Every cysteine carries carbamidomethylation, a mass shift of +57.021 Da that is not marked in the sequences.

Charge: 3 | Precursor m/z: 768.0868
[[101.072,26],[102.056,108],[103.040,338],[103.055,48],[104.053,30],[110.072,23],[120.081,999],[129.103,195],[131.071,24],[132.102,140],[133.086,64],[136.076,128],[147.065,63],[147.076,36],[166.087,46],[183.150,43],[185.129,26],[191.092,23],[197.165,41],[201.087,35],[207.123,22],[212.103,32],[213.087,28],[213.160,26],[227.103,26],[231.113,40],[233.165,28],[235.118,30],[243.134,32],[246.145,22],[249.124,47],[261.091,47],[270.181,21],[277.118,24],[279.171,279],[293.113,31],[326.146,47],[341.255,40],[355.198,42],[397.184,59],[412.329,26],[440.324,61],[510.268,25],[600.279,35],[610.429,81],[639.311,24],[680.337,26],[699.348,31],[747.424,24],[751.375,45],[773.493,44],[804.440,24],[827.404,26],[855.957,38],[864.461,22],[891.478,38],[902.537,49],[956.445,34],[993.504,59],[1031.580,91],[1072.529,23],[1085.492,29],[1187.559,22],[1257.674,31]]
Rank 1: KVLVGLYEEPEKPNNALEFL (99%)
Theoretical neutral mass: 2301.2256 Da; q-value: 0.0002; Neutral mass: 2301.239 Da
Interpreted peaks:
[[101.072,26] <?>,[102.056,108] <immonium E>,[103.040,338] <?>,[103.055,48] <?>,[104.053,30] <?>,[110.072,23] <?>,[120.081,999] <immonium F>,[129.103,195] <?>,[131.071,24] <?>,[132.102,140] <y1>,[133.086,64] <?>,[136.076,128] <immonium Y>,[147.065,63] <?>,[147.076,36] <?>,[166.087,46] <?>,[183.150,43] <?>,[185.129,26] <int AL>,[191.092,23] <?>,[197.165,41] <?>,[201.087,35] <?>,[207.123,22] <?>,[212.103,32] <int PN>,[213.087,28] <?>,[213.160,26] <int VL>,[227.103,26] <int EP>,[231.113,40] <?>,[233.165,28] <?>,[235.118,30] <?>,[243.134,32] <int LE>,[246.145,22] <?>,[249.124,47] <int EF-CO>,[261.091,47] <?>,[270.181,21] <int LVG>,[277.118,24] <int EF>,[279.171,279] <y2>,[293.113,31] <int YE>,[326.146,47] <int PNN>,[341.255,40] <b3>,[355.198,42] <int PEK>,[397.184,59] <int PNNA>,[412.329,26] <a4>,[440.324,61] <b4>,[510.268,25] <int PNNAL>,[600.279,35] <?>,[610.429,81] <b6>,[639.311,24] <int PNNALE>,[680.337,26] <int PEKPNN>,[699.348,31] <?>,[747.424,24] <?>,[751.375,45] <?>,[773.493,44] <b7>,[804.440,24] <?>,[827.404,26] <?>,[855.957,38] <b15²⁺>,[864.461,22] <?>,[891.478,38] <b16²⁺>,[902.537,49] <b8>,[956.445,34] <?>,[993.504,59] <?>,[1031.580,91] <b9>,[1072.529,23] <?>,[1085.492,29] <?>,[1187.559,22] <?>,[1257.674,31] <b11>]

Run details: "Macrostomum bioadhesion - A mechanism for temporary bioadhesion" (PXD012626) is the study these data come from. Species sampled: Macrostomum lignano. Conditions of this sample: strain: DV1; material: tail tissue; extract: deglycosylated. The digest was prepared with Lys-N. How were the spectra acquired? On Q Exactive, using HCD.